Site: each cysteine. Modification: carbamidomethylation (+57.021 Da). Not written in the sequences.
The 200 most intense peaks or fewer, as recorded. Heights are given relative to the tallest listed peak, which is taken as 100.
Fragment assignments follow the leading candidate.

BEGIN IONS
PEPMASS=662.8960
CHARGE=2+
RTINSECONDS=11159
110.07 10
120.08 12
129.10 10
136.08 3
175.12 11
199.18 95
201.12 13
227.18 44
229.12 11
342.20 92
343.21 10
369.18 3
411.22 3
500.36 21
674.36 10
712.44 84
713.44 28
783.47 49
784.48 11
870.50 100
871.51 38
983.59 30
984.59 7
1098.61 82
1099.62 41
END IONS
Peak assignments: 175.12 y(1) +R, 500.36 y(4) +IIV, 712.44 y(6) +PD, 783.47 y(7) +A, 870.50 y(8) +S, 983.59 y(9) +L, 1098.61 y(10) +D, 227.18 b(2) +LL, 342.20 b(3) +D, 199.18 a(2), 201.12 int LS, 229.12 int LD, 343.21 b(3) 13C, 713.44 y(6) 13C, 784.48 y(7) 13C, 871.51 y(8) 13C, 984.59 y(9) 13C, 1099.62 y(10) 13C
Shortlist:
1. LLDLSAPDIIVR (confident)
Mods: none
Explained intensity: 94%
Bond coverage: 7 of 11
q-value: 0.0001
Protein: DNA-directed RNA polymerase subunit beta' (rpoC, Q88QP1)
Protein's organism: Pseudomonas putida
Observed mass: 1323.777 Da

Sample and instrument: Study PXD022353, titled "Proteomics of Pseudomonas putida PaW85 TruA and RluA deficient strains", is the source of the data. The sample originates from Pseudomonas putida KT2440. Sample details: strain: PaW85 (KT2440 isogenic); material: whole cells; genotype: truA deletion; medium: M9 glucose + casamino acids; time: mid-log phase. Peptides were produced with trypsin as the protease. Instrument: LTQ Orbitrap XL.